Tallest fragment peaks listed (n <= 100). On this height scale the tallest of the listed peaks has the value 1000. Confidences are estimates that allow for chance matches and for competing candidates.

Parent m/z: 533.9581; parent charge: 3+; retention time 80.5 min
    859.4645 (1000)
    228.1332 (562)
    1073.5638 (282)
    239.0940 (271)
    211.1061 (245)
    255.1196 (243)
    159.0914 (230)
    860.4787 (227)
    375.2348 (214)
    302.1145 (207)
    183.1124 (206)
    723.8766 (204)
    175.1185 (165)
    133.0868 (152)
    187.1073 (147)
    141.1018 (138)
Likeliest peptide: LNIWDVGGQK[GG]SLR (90%)
Modified residues: a diglycine remnant of ubiquitin on K10
Molecular formula: C70H114N22O21
Intensity explained: 65%
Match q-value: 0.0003
From protein: ADP-ribosylation factor-like protein 2 (ARL2, P36404)
Position in protein: 62-74
Residues the ladder does not order: L1-N2, I3-W4, D5-V6, G7-K10, S11-L12
Peak annotations:
175.1185 → y1
375.2348 → y3
859.4645 → y7
1073.5638 → y9
228.1332 → b2
211.1061 → b2-NH3
302.1145 → int. WD
159.0914 → immonium W

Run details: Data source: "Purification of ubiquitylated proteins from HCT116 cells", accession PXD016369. Source organism: Homo sapiens. The sample: strain: HCT116; material: cells; health: colon carcinoma; treatment: untreated; dose: 0 M; time: 0 min; extract: di-Gly peptide enrichment of TUBE-captured ubiquitylated proteins. The proteins were cleaved with trypsin. These spectra were measured on Q Exactive.